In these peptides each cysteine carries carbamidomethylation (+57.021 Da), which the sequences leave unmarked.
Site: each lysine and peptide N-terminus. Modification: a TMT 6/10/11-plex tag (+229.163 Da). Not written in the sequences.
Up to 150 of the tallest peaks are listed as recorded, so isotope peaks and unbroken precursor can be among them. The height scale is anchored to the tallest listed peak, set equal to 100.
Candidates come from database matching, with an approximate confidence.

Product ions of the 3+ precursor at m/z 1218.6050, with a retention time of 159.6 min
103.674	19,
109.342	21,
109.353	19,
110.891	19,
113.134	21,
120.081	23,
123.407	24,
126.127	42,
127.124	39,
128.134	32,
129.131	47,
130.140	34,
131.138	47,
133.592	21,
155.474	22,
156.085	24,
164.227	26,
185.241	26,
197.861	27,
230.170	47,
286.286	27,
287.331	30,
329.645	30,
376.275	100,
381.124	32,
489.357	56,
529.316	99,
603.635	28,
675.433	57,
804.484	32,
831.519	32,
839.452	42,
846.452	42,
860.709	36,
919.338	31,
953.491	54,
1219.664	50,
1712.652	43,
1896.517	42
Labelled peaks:
mz,ion
376.275,y1+ +K
489.357,y2+ +L
675.433,y3+ +W
804.484,y4+ +E
529.316,b3+ +ALD
846.452,b6+ +IGM[Oxidation]
230.170,tag ion
126.127,reporter
127.124,reporter
128.134,reporter
129.131,reporter
130.140,reporter
131.138,reporter
Proposed peptide: ALDIGM[Oxidation]VDEVLQSSGETECLEEAQEWLK (60%); else something else (40%)
Observed mass: 3652.793 Da

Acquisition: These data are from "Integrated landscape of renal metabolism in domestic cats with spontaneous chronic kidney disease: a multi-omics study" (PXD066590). This one is from Felis catus. Experimental condition: material: kidney cortex. The digestion used trypsin. The instrument was Orbitrap Fusion Lumos.